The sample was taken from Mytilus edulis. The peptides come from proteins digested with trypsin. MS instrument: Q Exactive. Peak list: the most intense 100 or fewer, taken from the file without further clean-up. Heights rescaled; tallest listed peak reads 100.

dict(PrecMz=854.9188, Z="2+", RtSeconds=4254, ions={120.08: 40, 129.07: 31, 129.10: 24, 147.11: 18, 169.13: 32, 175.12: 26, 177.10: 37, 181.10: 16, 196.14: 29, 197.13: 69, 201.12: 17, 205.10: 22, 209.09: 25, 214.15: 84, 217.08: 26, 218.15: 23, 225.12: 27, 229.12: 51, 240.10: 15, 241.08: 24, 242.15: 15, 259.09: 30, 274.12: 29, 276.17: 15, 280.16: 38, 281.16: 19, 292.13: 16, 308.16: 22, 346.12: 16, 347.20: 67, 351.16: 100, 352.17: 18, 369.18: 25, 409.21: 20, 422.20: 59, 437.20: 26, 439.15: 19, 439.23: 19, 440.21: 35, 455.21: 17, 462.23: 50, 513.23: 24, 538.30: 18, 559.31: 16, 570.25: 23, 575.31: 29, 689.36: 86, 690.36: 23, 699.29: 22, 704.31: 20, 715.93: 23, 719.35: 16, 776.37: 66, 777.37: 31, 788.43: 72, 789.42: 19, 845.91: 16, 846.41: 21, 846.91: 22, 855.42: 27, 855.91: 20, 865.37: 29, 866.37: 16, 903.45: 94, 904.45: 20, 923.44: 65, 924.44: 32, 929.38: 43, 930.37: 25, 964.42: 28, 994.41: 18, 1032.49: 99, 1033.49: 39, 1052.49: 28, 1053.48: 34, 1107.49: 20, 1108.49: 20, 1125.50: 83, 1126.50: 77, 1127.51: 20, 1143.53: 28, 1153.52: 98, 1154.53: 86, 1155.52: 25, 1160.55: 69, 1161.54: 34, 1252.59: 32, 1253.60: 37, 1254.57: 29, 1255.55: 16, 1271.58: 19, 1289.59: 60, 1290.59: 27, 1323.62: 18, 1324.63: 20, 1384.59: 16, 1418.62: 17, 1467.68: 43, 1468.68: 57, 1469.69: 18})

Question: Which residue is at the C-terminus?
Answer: Lysine, symbol K.

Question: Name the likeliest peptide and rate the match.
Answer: QIGSAVTEFGC(+57.02)NQVAK
Assignment confidence: confident
Other candidates: none

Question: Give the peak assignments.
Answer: [(1153.52, "y10"), (1154.53, "y10 M+1"), (214.15, "a2"), (776.37, "y7"), (923.44, "y8"), (1468.68, "y14 M+1"), (462.23, "y8²⁺"), (1467.68, "y14"), (120.08, "imm. F"), (1253.60, "y11 M+1"), (440.21, "b5-NH3"), (924.44, "y8 M+1"), (1252.59, "y11"), (777.37, "y7 M+1"), (1052.49, "y9"), (225.12, "b2-NH3"), (369.18, "b4-NH3"), (129.10, "y1-H2O"), (218.15, "y2"), (846.91, "parent-NH3²⁺ M+1"), (846.41, "parent-NH3²⁺"), (1324.63, "y12 M+1"), (281.16, "b3-H2O"), (439.23, "b5-H2O"), (147.11, "y1"), (1323.62, "y12"), (538.30, "b6-H2O"), (1469.69, "y14 M+2"), (201.12, "y2-NH3"), (845.91, "parent-H2O²⁺"), (719.35, "y6"), (559.31, "y5"), (242.15, "b2")]
Likely also present: GFSEEQEDVNIDATR [z=2] - y1 175.12, b2 205.10, y2 276.17, b3 292.13, y3 347.20, y5 575.31, y6 689.36, y7 788.43, y8 903.45, y9 1032.49, y10 1160.55, y11 1289.59, y12 1418.62